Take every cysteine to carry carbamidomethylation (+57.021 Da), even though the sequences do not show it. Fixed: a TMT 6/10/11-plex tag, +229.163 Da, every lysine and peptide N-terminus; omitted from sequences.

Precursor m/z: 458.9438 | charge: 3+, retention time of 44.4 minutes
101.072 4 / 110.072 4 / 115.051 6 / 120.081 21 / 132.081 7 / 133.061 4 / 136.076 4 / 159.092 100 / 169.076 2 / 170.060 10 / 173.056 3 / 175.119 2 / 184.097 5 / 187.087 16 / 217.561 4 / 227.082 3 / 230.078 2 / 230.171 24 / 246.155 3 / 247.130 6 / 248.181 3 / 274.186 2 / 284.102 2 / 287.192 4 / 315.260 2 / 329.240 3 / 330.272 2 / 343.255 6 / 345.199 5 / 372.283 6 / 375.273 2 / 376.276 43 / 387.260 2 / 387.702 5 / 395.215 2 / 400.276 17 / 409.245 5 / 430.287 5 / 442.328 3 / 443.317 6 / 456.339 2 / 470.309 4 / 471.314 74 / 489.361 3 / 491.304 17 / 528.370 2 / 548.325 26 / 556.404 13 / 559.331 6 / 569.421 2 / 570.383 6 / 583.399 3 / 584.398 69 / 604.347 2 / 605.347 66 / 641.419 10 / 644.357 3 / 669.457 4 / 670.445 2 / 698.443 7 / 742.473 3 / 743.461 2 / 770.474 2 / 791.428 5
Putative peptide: GIALWGGDK 0.99
Chemical formula: C58[13C]8H105N13[15N]2O16
Error: +1.7 ppm
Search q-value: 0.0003
Protein: Eukaryotic translation initiation factor 3 subunit B (Eif3b, Q4G061)
Location: 339-347
Taxon: Rattus norvegicus
Precursor neutral mass: 1373.810 Da
Peak labels: 115.051: int. GG | 159.092: W immonium | 173.056: int. GD | 230.078: int. GGD | 230.171: tag ion | 246.155: y2²⁺ | 287.192: b1 | 372.283: a2 | 376.276: y1 | 387.702: y5-NH3²⁺ | 400.276: b2 | 443.317: a3 | 471.314: b3 | 491.304: y2 | 548.325: y3 | 556.404: a4 | 584.398: b4 | 605.347: y4 | 770.474: b5 | 791.428: y5

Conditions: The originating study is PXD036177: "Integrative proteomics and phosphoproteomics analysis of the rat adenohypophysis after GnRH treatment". This sample is of Rattus norvegicus origin. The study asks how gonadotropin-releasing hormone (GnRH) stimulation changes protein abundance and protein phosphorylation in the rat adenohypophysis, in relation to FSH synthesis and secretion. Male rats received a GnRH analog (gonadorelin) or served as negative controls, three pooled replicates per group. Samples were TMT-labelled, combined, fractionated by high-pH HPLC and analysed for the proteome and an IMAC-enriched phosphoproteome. Cleaved with trypsin. The measurements used Q Exactive HF as the mass spectrometer and HCD for fragmentation.